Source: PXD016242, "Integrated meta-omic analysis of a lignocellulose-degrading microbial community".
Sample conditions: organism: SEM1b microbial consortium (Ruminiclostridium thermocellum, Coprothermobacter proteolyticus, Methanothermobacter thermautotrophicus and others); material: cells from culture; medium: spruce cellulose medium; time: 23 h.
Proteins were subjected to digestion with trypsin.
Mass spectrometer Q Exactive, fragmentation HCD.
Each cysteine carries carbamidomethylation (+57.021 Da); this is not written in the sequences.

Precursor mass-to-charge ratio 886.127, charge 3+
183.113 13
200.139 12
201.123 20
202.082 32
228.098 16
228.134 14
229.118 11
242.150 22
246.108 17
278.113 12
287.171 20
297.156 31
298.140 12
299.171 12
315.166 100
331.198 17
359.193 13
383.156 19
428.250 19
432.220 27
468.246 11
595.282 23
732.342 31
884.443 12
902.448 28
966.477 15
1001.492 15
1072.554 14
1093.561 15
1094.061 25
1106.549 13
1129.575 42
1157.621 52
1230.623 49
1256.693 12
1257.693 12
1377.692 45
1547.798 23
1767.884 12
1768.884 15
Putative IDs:
* NSLIQVAYGYGLFTGGLGIHYGAER	99%
Formula: C122H182N32O35 | Calculated monoisotopic mass: 2655.3445 Da | Explained intensity: 73% | Bonds covered: 14 of 24 | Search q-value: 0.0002 | Precursor neutral mass: 2655.359 Da | Residues the ladder does not order: N1-S2, Q5-V6, A7-Y8, G9-Y10, G11-L12, G16-L17, G18-I19, G22-R25
Annotation:
183.113 13 int. SL-H2O
200.139 12 int. QV-CO
201.123 20 int. SL
202.082 32 b2
228.098 16 unknown
228.134 14 int. QV
229.118 11 unknown
242.150 22 int. IQ
246.108 17 unknown
278.113 12 int. GYG
287.171 20 a3
297.156 31 b3-H2O
298.140 12 unknown
299.171 12 int. QVA
315.166 100 b3
331.198 17 unknown
359.193 13 unknown
383.156 19 unknown
428.250 19 b4
432.220 27 y4
468.246 11 unknown
595.282 23 y5
732.342 31 y6
884.443 12 y17^2
902.448 28 y8
966.477 15 unknown
1001.492 15 y19^2
1072.554 14 y10
1093.561 15 unknown
1094.061 25 unknown
1106.549 13 y21-NH3^2
1129.575 42 y11
1157.621 52 unknown
1230.623 49 y12
1256.693 12 unknown
1257.693 12 unknown
1377.692 45 y13
1547.798 23 y15
1767.884 12 y17
1768.884 15 y17+i